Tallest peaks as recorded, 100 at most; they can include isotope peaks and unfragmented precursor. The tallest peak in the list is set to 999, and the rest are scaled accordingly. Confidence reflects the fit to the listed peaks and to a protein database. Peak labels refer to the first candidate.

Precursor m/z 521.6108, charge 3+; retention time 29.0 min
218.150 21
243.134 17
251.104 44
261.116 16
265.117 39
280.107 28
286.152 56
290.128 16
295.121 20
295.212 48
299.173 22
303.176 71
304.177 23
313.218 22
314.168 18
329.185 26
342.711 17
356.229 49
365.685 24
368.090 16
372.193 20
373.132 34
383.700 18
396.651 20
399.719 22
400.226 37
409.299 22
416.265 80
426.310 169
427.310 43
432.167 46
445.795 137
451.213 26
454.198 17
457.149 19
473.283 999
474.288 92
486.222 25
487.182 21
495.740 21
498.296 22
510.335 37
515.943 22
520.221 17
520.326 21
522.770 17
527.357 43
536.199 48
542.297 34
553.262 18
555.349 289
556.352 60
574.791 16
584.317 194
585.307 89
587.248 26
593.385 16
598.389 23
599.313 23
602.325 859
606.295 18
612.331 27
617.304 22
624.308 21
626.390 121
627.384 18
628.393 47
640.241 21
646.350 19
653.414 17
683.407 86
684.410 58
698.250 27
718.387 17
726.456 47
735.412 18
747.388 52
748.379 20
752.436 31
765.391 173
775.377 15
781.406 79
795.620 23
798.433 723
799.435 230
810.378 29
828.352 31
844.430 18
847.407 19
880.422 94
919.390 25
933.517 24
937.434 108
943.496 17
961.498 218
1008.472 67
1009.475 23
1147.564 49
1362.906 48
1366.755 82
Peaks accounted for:
m/z 303.176: y2
m/z 416.265: y3
m/z 473.283: y4
m/z 602.325: y5
m/z 765.391: y6
m/z 880.422: y7
m/z 937.434: y8
m/z 1008.472: y9
m/z 313.218: b3
m/z 426.310: b4
m/z 555.349: b5
m/z 626.390: b6
m/z 683.407: b7
m/z 798.433: b8
m/z 399.719: b8++
m/z 961.498: b9
m/z 1147.564: b11
m/z 286.152: y2-NH3
m/z 584.317: y5-H2O
m/z 585.307: y5-NH3
m/z 747.388: y6-H2O
m/z 495.740: y9-H2O++
m/z 295.212: b3-H2O
m/z 781.406: b8-NH3
m/z 943.496: b9-H2O
m/z 527.357: a5
m/z 598.389: a6
m/z 515.943: precursor-NH3+++
m/z 243.134: LE internal
m/z 299.173: GLQ internal
m/z 314.168: LEA internal
m/z 373.132: EAGD internal
m/z 304.177: y2 isotope
m/z 427.310: b4 isotope
m/z 474.288: y4 isotope
m/z 556.352: b5 isotope
m/z 684.410: b7 isotope
m/z 799.435: b8 isotope
m/z 1009.475: y9 isotope
Proposed peptide: KALLEAGDYEGLQR
Certainty: 0.99
Bond coverage: 10 of 13
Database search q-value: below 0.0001
Protein's organism: Flavobacterium johnsoniae
Measured neutral mass: 1561.811 Da
Residues whose order the peaks leave open: K1-L3, Q13-R14

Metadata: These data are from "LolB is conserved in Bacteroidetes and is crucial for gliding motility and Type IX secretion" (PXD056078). Biological source: Flavobacterium johnsoniae. Digestion enzyme: trypsin. Acquisition instrument: timsTOF Pro.